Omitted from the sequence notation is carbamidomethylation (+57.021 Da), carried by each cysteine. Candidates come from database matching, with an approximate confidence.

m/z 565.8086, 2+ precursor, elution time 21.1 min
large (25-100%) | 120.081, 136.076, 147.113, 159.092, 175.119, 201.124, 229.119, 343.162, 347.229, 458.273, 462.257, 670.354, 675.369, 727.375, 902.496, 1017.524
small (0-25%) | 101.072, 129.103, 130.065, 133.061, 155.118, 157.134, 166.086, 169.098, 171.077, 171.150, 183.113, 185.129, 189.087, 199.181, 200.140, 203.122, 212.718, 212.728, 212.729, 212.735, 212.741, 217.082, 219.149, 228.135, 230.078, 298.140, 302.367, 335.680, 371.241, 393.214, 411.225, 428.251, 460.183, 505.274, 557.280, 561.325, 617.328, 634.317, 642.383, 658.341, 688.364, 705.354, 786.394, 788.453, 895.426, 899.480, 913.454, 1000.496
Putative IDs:
  IDNINVDSIK - firm
Modified residues: none
Formula: C48H83N13O18
Calculated mass: 1129.5979 Da
Precursor error: +4.2 ppm
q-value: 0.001
Identified fragments: 147.113 y1, 347.229 y3, 462.257 y4, 561.325 y5, 675.369 y6, 788.453 y7, 902.496 y8, 1017.524 y9, 229.119 b2, 343.162 b3, 129.103 y1-H2O, 658.341 y6-NH3, 1000.496 y9-NH3, 201.124 a2

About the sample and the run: Sample organism: Legionella pneumophila. Enzyme: trypsin. The peptide ions were fragmented by HCD; the mass spectrometer was Q Exactive.